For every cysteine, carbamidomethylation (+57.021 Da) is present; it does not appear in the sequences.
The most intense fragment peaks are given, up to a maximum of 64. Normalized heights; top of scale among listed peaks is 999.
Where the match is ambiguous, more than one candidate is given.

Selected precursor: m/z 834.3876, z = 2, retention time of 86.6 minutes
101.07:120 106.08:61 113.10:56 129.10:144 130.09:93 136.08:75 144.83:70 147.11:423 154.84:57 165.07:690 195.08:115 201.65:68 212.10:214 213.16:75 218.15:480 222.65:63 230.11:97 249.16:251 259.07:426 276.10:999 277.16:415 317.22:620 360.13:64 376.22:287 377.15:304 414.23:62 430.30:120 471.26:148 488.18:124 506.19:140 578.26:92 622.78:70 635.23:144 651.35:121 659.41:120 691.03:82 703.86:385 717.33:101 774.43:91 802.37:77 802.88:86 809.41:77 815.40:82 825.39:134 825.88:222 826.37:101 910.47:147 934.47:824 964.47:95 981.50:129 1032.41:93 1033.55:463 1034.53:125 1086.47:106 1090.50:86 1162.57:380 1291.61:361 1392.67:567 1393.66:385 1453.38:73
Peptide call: M[+15.9949]QTEEVCDASAIVAK
Conf.: very strong, 99%
Elemental formula: C67H114N18O27S2; Monoisotopic mass: 1666.7542 Da; Error: +3.8 ppm; Intensity explained: 61%; Bonds covered: 11 of 14; Measured neutral mass: 1666.761 Da
Labelled peaks: y1 147.11, y2 218.15, y3 317.22, y4 430.30, y7 659.41, y8 774.43, y9 934.47, y10 1033.55, y11 1162.57, y12 1291.61, y13 1392.67, b2 276.10, b3 377.15, b4 506.19, b5 635.23, y1-H2O 129.10, y1-NH3 130.09, b2-CH4SO 212.10, b2-NH3 259.07, b4-H2O 488.18, p-H2O(2+) 825.39, p-NH3(2+) 825.88, int IV 213.16, int QT 230.11, Q immonium 101.07

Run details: Material from Homo sapiens was analysed. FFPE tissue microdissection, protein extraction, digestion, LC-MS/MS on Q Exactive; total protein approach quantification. Sample conditions: material: colorectal tissue, microdissected cells (FFPE); clinical group: adenoma. Digestion of the proteins employed trypsin. Precursors were fragmented using HCD.